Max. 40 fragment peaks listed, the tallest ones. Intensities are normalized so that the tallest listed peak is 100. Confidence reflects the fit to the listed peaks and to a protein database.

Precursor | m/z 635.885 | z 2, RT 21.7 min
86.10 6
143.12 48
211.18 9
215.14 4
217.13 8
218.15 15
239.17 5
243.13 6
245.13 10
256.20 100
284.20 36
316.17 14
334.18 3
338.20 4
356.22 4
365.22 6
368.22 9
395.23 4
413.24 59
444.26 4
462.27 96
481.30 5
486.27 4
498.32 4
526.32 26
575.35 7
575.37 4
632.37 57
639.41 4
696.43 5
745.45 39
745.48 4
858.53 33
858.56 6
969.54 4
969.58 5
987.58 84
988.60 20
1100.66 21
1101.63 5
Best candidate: [+57.0215]-LLELLGLPFAK, 85%
Molecular formula: C62H103N13O15
Matched intensity: 89%
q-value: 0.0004
Precursor neutral mass: 1269.755 Da
Peak annotations:
| m/z | ion |
|---|---|
| 218.15 | y2 |
| 365.22 | y3 |
| 462.27 | y4 |
| 575.35 | y5 |
| 632.37 | y6 |
| 745.45 | y7 |
| 858.53 | y8 |
| 987.58 | y9 |
| 1100.66 | y10 |
| 284.20 | b2 |
| 413.24 | b3 |
| 526.32 | b4 |
| 639.41 | b5 |
| 696.43 | b6 |
| 444.26 | y4-18 |
| 969.58 | y9-18 |
| 395.23 | b3-18 |
| 143.12 | a1 |
| 256.20 | a2 |
| 217.13 | PF-28 internal |
| 243.13 | LE internal |
| 245.13 | PF internal |
| 316.17 | PFA internal |
| 338.20 | LEL-18 internal |
| 356.22 | LEL internal |

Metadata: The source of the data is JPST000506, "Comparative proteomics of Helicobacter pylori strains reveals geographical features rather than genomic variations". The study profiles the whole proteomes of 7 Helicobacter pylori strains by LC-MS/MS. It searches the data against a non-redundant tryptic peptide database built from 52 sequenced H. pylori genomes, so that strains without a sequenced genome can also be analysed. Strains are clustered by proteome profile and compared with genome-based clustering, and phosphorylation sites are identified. Conditions of this sample: organism: Helicobacter pylori. Proteolysis was carried out with trypsin.